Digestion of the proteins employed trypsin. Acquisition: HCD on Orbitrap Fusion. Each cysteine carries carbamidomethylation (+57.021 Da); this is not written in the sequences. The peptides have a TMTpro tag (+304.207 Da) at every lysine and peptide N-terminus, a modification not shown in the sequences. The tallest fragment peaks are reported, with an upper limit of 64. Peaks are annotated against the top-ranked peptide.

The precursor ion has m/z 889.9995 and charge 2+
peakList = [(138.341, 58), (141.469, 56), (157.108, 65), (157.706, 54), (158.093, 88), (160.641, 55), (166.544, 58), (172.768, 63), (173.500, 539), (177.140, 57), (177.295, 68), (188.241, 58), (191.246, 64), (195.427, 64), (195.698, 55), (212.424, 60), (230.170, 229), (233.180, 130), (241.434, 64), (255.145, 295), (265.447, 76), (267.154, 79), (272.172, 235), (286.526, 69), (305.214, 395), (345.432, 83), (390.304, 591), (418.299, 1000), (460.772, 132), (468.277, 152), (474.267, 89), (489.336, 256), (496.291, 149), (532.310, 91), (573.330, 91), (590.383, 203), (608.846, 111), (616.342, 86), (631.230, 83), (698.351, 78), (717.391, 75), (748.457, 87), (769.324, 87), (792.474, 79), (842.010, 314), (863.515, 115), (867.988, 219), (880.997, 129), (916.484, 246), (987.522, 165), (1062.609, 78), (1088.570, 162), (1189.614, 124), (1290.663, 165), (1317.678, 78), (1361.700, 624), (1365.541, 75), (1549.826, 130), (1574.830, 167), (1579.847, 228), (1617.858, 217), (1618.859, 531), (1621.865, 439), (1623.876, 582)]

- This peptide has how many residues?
  16 residues in total.

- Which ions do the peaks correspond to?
  - y2, 272.172
- y4, 474.267
- y6, 616.342
- y7, 717.391
- y10, 916.484
- y11, 987.522
- y12, 1088.570
- y13, 1189.614
- y14, 1290.663
- y15, 1361.700
- b1, 418.299
- b2, 489.336
- b3, 590.383
- b5, 792.474
- b6, 863.515
- b9, 1062.609
- y1-H2O, 157.108
- y1-NH3, 158.093
- y2-NH3, 255.145
- a1, 390.304
- precursor-H2O^2+, 880.997
- cleaved tag, 305.214

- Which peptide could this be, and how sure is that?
  IATTTAGAATAATTPR [0.99]